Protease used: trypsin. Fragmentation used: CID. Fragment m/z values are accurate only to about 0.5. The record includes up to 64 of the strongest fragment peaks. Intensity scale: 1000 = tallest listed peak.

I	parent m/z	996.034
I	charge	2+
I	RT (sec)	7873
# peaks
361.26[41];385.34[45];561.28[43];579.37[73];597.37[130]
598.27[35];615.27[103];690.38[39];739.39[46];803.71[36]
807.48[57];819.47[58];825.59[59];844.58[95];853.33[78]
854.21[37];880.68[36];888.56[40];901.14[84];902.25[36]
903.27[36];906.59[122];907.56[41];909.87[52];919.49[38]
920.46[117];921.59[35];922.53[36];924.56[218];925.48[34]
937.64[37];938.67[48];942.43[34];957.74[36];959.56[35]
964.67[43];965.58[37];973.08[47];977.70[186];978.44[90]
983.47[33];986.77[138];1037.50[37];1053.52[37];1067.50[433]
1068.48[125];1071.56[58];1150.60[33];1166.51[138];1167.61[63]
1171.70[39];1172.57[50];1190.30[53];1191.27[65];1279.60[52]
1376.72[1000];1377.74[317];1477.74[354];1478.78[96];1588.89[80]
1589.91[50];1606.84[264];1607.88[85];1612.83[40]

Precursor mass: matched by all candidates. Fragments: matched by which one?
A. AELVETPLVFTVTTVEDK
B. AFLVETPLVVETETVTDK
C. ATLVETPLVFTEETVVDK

ATLVETPLVFTEETVVDK, listed as C.

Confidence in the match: 99%
Explained peaks:
361.26  y3
385.34  b4
561.28  y5
597.37  b6-H2O
615.27  b6
690.38  y6
739.39  y13++
807.48  b8-H2O
819.47  y7
825.59  b8
844.58  y15-H2O++
901.14  y16-H2O++
906.59  b9-H2O
907.56  b9-H2O iso1
920.46  y8
921.59  y8 iso1
924.56  b9
925.48  b9 iso1
986.77  precursor-H2O++
1053.52  b10-H2O
1067.50  y9
1068.48  y9 iso1
1071.56  b10
1166.51  y10
1167.61  y10 iso1
1172.57  b11
1279.60  y11
1376.72  y12
1377.74  y12 iso1
1477.74  y13
1478.78  y13 iso1
1588.89  y14-H2O
1589.91  y14-H2O iso1
1606.84  y14
1607.88  y14 iso1
1612.83  b15-H2O